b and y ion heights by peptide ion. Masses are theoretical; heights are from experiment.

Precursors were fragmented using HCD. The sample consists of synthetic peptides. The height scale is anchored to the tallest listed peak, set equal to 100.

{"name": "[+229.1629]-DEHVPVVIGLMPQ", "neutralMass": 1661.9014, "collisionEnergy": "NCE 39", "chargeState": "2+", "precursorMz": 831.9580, "mzs": [147.076,244.129,345.197,375.170,453.748,474.240,503.282,559.824,588.335,611.299,710.367,807.420,906.488,1005.557,1175.662], "intensities": [32,100,15,5,59,24,20,2,5,79,83,3,7,3,2], "ann": ["y1+","y2+","b1+","y3+","b6++","b2+","b7++","b8++","b9++","b3+","b4+","b5+","b6+","b7+","b9+"]}

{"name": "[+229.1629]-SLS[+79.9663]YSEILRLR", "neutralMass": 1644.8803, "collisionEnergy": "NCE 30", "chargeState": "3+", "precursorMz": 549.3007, "mzs": [175.119,288.203,317.202,335.740,400.261,443.777,525.309,557.388,736.392,976.423], "intensities": [41,9,4,55,8,10,100,8,11,5], "ann": ["y1+","y2+","b1+","y5++","y6++","y7++","y8++","y4+","b10++","b6+"]}

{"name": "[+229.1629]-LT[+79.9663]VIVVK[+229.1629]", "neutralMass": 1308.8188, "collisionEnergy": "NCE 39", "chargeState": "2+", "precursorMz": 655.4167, "mzs": [343.254,344.252,376.276,475.344,524.268,574.413,623.337,687.497,736.421,786.565,835.489,934.558], "intensities": [70,7,100,68,9,79,5,65,11,53,7,4], "ann": ["b1+","y4++","y1+","y2+","b2+","y3+","b3+","y4+","b4+","y5+","b5+","b6+"]}

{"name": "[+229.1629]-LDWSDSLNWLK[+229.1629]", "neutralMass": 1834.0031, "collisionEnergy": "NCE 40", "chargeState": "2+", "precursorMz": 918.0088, "mzs": [343.254,376.276,458.281,489.360,644.361,675.439,731.393,789.482,846.419,902.566,933.452,989.598,1046.536,1104.625,1160.578,1191.657,1346.658,1377.736,1459.742], "intensities": [28,74,100,33,13,19,9,16,53,5,33,15,14,6,36,4,4,5,3], "ann": ["b1+","y1+","b2+","y2+","b3+","y3+","b4+","y4+","b5+","y5+","b6+","y6+","b7+","y7+","b8+","y8+","b9+","y9+","b10+"]}

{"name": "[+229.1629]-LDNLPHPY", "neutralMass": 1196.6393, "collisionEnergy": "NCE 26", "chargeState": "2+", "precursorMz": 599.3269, "mzs": [279.134,343.254,416.193,458.281,460.264,508.790,513.246,572.324,685.408,740.373,782.461,855.400,919.520], "intensities": [90,1,3,10,68,6,9,11,56,7,10,1,100], "ann": ["y2+","b1+","y3+","b2+","b6++","b7++","y4+","b3+","b4+","y6+","b5+","y7+","b6+"]}

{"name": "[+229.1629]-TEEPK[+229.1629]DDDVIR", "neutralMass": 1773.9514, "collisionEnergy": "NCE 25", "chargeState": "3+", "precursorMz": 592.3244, "mzs": [175.119,331.218,387.271,460.260,502.298,522.310,579.824,589.303,593.835,617.325,637.337,658.356,694.851,722.878,744.385,800.927], "intensities": [24,2,41,7,24,4,43,18,41,21,50,12,100,5,31,47], "ann": ["y1+","b1+","y3+","b2+","y4+","b5++","b6++","b3+","y8++","y5+","b7++","y9++","b8++","y10++","b9++","b10++"]}

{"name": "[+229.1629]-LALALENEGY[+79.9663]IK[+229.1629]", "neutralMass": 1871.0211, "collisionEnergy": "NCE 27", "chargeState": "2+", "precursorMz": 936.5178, "mzs": [343.254,376.276,414.291,489.360,527.375,598.413,711.497,732.389,765.394,789.411,840.539,918.453,954.582,1032.496,1083.625,1140.646,1161.539,1274.623,1345.660,1458.744,1496.760,1529.781], "intensities": [58,100,49,29,71,65,57,6,5,46,53,12,21,39,36,4,17,35,32,17,25,18], "ann": ["b1+","y1+","b2+","y2+","b3+","b4+","b5+","y3+","y11++","y4+","b6+","y5+","b7+","y6+","b8+","b9+","y7+","y8+","y9+","y10+","b11+","y11+"]}

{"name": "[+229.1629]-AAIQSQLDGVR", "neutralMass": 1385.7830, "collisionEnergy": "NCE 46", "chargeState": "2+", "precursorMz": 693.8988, "mzs": [175.119,274.187,301.207,331.209,372.244,446.236,485.328,559.320,613.387,687.378,700.419,774.410,828.478,902.469,1015.553,1056.589,1086.590], "intensities": [62,3,47,100,65,3,39,2,24,2,8,3,5,2,2,2,2], "ann": ["y1+","y2+","b1+","y3+","b2+","y4+","b3+","y5+","b4+","y6+","b5+","y7+","b6+","y8+","y9+","b8+","y10+"]}

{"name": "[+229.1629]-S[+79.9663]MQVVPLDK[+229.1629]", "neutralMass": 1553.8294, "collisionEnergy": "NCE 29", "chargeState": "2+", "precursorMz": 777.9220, "mzs": [376.276,397.169,491.303,604.387,656.268,701.440,755.336,800.508,854.404,899.576,1027.635,1064.541,1158.675,1179.568], "intensities": [65,17,9,2,9,100,25,27,39,13,8,3,9,10], "ann": ["y1+","b1+","y2+","y3+","b3+","y4+","b4+","y5+","b5+","y6+","y7+","b7+","y8+","b8+"]}

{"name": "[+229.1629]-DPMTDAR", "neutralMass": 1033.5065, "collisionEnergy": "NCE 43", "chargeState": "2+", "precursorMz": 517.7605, "mzs": [175.119,246.156,345.197,361.183,442.250,462.231,573.290,593.271,674.338,690.324,789.365], "intensities": [27,100,47,1,7,1,8,1,4,38,21], "ann": ["y1+","y2+","b1+","y3+","b2+","y4+","b3+","y5+","b4+","y6+","b5+"]}

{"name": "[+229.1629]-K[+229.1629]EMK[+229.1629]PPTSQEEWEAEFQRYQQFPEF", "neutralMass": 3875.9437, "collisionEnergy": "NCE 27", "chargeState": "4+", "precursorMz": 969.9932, "mzs": [166.086,295.129,392.182,539.250,602.888,615.357,658.371,667.309,720.397,750.465,763.411,787.091,795.367,830.105,858.010,879.128,921.814,922.531,973.847,987.053,1028.202,1070.888,1080.092,1113.574,1144.614,1162.597,1180.132,1237.962,1242.590,1244.653,1318.188,1389.659,1589.738], "intensities": [3,4,86,18,5,2,10,2,7,2,19,12,1,14,1,3,3,4,9,7,6,20,3,64,5,100,3,4,2,3,1,2,1], "ann": ["y1+","y2+","y3+","y4+","b4++","b10+++","b11+++","y5+","b12+++","b7++","b13+++","b14+++","y6+","b15+++","b9++","b16+++","b17+++","b10++","b18+++","b11++","b19+++","b20+++","b12++","b21+++","b13++","b22+++","b14++","b24+++","y9+","b15++","b16++","y10+","y12+"]}

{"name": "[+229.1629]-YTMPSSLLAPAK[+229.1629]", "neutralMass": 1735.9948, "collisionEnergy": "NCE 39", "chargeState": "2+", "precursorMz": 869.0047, "mzs": [376.276,393.234,447.313,494.281,544.366,615.403,625.322,722.374,728.487,809.406,841.571,896.439,928.603,1009.523,1015.635,1112.688,1122.607,1193.644,1243.728,1344.776], "intensities": [33,33,5,55,100,36,38,1,11,5,3,13,3,15,2,15,17,13,2,2], "ann": ["y1+","b1+","y2+","b2+","y3+","y4+","b3+","b4+","y5+","b5+","y6+","b6+","y7+","b7+","y8+","y9+","b8+","b9+","y10+","y11+"]}